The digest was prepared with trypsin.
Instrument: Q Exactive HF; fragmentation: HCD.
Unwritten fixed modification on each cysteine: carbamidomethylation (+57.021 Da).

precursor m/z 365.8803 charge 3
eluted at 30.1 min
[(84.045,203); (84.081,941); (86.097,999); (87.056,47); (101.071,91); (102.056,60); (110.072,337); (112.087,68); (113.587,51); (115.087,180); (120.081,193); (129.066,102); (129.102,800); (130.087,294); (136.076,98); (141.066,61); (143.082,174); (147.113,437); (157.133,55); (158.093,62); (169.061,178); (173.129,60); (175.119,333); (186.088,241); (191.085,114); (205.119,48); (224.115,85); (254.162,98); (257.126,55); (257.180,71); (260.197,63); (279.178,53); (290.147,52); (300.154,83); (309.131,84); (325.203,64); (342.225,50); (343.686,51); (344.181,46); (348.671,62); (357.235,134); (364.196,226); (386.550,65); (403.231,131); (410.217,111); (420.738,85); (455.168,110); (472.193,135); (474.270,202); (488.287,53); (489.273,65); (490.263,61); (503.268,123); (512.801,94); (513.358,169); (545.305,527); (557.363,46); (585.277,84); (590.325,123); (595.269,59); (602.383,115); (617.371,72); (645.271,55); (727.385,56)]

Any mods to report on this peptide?
Modifications to report: none.

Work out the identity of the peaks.
86.097 -> imm(L/I) | 84.081 -> imm(K-NH3) | 129.102 -> y1-H2O | 147.113 -> y1 | 110.072 -> imm(H) | 130.087 -> y1-NH3 | 364.196 -> y6 2+ | 84.045 -> imm(E-H2O) | 115.087 -> a2 | 143.082 -> b2 | 590.325 -> y5 | 512.801 -> y9 2+ | 420.738 -> y7 2+ | 112.087 -> imm(R-NH3) | 102.056 -> imm(E) | 727.385 -> y6

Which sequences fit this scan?
AALLHGETRK, probability 99%

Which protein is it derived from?
Ribonuclease P protein subunit p30 (RPP30, P78346), residues 227 to 236.